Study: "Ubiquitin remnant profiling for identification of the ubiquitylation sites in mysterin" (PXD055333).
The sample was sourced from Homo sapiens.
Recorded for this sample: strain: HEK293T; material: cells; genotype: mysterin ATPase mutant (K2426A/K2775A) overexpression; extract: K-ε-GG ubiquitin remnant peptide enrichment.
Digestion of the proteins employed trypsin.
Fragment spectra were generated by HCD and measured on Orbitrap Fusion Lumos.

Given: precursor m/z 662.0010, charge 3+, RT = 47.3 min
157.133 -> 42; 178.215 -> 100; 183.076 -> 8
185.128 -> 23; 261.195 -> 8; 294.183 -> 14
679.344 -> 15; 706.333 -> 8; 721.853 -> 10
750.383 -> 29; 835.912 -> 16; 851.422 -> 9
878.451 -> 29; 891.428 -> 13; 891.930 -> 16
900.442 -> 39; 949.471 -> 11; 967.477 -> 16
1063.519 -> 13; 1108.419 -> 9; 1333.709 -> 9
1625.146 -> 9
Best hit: ALELDHK[GG]NAQAQQEFK
Posterior probability: 99%
Monoisotopic mass: 1982.9810 Da | Explained intensity: 61% | Bond coverage: 9 of 15 | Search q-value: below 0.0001 | Protein: DnaJ homolog subfamily C member 7 (DNAJC7, Q99615) | Position in protein: 122-137 | Order taken from the database: A1-L2, L4-D5, A11-E14, F15-K16
Ion assignments: 294.18 = y2, 750.38 = y6, 878.45 = y7, 949.47 = y8, 1063.52 = y9, 721.85 = y11 2+, 835.91 = y13 2+, 900.44 = y14 2+, 185.13 = b2, 679.34 = b6, 891.43 = y14-H2O 2+, 891.93 = y14-NH3 2+, 157.13 = a2